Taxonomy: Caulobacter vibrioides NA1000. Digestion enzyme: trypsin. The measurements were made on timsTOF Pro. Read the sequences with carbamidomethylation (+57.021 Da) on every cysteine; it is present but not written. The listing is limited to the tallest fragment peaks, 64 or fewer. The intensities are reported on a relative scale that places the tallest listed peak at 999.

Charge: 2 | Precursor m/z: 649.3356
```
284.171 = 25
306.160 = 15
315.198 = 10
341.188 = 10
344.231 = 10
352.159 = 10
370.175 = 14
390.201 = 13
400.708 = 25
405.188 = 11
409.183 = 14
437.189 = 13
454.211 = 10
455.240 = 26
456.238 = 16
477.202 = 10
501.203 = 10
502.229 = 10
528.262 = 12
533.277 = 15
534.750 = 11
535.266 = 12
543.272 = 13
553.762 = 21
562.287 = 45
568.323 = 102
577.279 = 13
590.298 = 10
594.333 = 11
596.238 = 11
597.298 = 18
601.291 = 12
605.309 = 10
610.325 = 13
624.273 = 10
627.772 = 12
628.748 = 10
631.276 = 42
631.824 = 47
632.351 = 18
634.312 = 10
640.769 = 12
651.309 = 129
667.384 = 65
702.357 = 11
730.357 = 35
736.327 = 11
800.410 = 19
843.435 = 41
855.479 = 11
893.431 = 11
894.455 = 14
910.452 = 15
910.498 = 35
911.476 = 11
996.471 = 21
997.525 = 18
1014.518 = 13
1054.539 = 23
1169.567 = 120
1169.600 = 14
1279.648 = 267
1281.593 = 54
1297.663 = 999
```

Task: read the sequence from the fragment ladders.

The precursor sits at m/z 649.3356 with charge 2+, so the neutral mass is 1296.657 Da.

Reading from the C-terminal end, the y series starts at water plus a proton (19.018):
y2 284.171: +265.153 = a gap, perhaps H + K
y3 341.188: +57.017 = G
y4 455.240: +114.052 = N
y5 568.323: +113.083 = L/I
y6 667.384: +99.061 = V
y8 910.498: +243.114 = a gap, perhaps D + K, or G + W, or R + S
y9 997.525: +87.027 = S
y10 1054.539: +57.014 = G
y11 1169.567: +115.028 = D
MH+ exceeds the last y ion by 128.10, corresponding to K

b ladder from the N-terminus, baseline proton = 1.007:
b? 631.276: +630.269 = residues not identified by this step
b? 730.357: +99.081 = V
b? 843.435: +113.078 = L/I
b? 1014.518: +171.083 = a gap, perhaps G + N
Last b ion to MH+ minus water: 265.14 = a gap, perhaps H + K, or H + Q

Sequence with mass gaps: KDGS<243.114>VLNG<265.153>. Leu and Ile weigh the same, so both are written L.

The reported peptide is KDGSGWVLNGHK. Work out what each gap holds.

GW weighs 243.101, for the gap of 243.114.
HK weighs 265.154, for the gap of 265.153.
The peptide's calculated mass is 1296.657 Da.

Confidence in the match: secure
Assigned peaks:
284.171: y2
341.188: y3
455.240: y4
568.323: y5
667.384: y6
910.498: y8
997.525: y9
1054.539: y10
1169.567: y11
631.276: b6
730.357: b7
843.435: b8
1014.518: b10
370.175: b4-H2O
996.471: b10-H2O
702.357: a7
1297.663: prec